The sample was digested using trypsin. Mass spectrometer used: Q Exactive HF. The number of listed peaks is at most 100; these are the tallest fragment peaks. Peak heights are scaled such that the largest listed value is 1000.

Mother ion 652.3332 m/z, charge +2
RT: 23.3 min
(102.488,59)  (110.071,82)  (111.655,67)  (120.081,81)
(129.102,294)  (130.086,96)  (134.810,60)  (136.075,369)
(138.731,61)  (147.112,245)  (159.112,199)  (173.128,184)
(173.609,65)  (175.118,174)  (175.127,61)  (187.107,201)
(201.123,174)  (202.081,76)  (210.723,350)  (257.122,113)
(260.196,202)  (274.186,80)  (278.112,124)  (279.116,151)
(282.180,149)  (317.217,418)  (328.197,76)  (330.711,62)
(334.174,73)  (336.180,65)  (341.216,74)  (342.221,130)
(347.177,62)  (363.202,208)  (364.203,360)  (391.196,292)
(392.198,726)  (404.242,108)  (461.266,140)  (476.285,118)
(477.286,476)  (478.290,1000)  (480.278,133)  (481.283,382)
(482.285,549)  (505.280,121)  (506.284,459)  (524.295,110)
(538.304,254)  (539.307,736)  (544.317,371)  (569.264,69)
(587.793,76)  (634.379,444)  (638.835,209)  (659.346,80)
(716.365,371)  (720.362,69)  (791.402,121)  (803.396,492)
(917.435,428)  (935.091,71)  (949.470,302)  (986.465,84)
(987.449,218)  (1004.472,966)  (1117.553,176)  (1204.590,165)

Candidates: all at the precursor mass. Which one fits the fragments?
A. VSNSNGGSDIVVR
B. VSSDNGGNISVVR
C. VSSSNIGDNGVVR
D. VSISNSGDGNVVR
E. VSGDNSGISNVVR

D, namely VSISNSGDGNVVR.

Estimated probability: 99%
Ion assignments:
m/z 159.112: a2
m/z 175.118: y1
m/z 187.107: b2
m/z 274.186: y2
m/z 282.180: b3-H2O
m/z 544.317: y5
m/z 659.346: y6
m/z 716.365: y7
m/z 803.396: y8
m/z 917.435: y9
m/z 986.465: y10-H2O
m/z 987.449: y10-NH3
m/z 1004.472: y10
m/z 1117.553: y11
m/z 1204.590: y12